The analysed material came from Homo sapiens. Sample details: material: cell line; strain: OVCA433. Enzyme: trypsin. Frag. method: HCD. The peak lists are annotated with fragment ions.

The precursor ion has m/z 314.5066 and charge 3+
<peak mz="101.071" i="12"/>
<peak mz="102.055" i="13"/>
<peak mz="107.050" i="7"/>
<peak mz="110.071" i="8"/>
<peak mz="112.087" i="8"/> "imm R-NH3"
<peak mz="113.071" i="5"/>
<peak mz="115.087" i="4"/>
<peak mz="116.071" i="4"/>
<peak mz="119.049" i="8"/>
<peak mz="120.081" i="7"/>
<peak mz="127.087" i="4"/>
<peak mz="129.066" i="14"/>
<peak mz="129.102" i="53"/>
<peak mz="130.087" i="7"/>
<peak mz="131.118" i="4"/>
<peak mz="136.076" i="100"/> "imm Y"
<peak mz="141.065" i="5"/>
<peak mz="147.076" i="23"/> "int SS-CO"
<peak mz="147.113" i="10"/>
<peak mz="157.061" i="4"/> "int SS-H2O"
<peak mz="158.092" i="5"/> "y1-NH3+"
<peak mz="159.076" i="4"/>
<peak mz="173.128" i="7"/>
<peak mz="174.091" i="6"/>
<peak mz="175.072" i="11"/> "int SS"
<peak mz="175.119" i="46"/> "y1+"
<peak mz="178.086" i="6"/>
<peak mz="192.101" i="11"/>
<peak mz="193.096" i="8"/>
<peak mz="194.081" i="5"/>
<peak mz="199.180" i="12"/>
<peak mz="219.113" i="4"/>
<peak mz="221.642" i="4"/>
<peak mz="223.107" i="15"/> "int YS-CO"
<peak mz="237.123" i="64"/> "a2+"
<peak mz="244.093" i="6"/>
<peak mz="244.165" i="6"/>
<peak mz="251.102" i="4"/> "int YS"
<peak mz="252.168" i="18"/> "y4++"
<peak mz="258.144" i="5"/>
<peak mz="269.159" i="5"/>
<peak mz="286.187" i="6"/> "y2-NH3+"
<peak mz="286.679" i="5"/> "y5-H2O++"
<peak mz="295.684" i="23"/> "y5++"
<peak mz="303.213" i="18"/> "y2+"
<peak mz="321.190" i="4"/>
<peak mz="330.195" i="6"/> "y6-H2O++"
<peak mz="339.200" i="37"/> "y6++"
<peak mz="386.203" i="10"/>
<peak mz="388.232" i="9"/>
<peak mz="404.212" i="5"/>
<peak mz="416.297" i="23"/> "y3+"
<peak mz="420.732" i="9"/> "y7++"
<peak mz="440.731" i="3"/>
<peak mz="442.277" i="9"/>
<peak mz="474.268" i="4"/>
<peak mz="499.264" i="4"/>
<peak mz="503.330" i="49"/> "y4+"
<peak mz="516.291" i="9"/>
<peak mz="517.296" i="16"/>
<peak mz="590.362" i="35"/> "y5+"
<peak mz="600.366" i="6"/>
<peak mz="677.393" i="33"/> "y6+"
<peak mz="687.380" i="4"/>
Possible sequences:
* TYSSSLKR (firm)
Modifications: none
Calculated monoisotopic mass: 940.4978 Da
Explained intensity: 62%
Precursor neutral mass: 940.498 Da
Residues whose order the peaks leave open: none